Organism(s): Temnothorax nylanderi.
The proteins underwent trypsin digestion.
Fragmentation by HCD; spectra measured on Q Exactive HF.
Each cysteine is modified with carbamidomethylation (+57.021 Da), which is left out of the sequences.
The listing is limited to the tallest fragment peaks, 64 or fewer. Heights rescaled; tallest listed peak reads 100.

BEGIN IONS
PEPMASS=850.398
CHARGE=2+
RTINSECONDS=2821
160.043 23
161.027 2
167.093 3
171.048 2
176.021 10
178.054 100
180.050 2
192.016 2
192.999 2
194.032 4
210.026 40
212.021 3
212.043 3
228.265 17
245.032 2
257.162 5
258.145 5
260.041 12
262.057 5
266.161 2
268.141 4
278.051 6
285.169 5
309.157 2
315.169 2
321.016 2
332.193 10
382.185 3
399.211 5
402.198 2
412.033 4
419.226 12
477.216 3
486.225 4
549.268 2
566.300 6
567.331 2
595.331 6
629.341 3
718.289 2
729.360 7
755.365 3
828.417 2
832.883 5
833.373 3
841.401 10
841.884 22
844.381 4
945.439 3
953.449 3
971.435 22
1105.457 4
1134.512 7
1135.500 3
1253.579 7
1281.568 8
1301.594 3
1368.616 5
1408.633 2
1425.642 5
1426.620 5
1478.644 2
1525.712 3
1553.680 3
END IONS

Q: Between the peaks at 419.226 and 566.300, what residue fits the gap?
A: Subtraction gives 147.074, which matches the residue mass of phenylalanine (F) (147.068).

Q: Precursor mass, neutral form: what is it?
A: Neutral mass = 2 × (m/z − 1.00728) = 1698.781 Da.

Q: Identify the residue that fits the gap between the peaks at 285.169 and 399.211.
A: They sit 114.042 apart, and that matches asparagine (N) (residue mass 114.043).

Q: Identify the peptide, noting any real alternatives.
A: QRNPVCTDYFSGQK, 98%

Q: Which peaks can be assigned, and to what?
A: 971.435 b8, 841.884 parent-NH3^2, 419.226 y4, 841.401 parent-H2O^2, 332.193 y3, 1281.568 b10, 1134.512 b9, 729.360 y6, 1253.579 a10, 566.300 y5, 595.331 b5, 258.145 y2-NH3, 257.162 y2-H2O, 1425.642 b12, 399.211 b3, 1368.616 b11, 285.169 b2, 1105.457 y9, 844.381 y7, 486.225 b8^2, 268.141 b2-NH3, 755.365 b6, 1301.594 y11, 1553.680 b13, 382.185 b3-NH3, 477.216 b8-H2O^2, 945.439 y8, 315.169 y3-NH3, 549.268 y5-NH3, 402.198 y4-NH3

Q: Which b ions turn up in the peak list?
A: b2, b3, b5, b6, b8, b9, b10, b11, b12 and b13.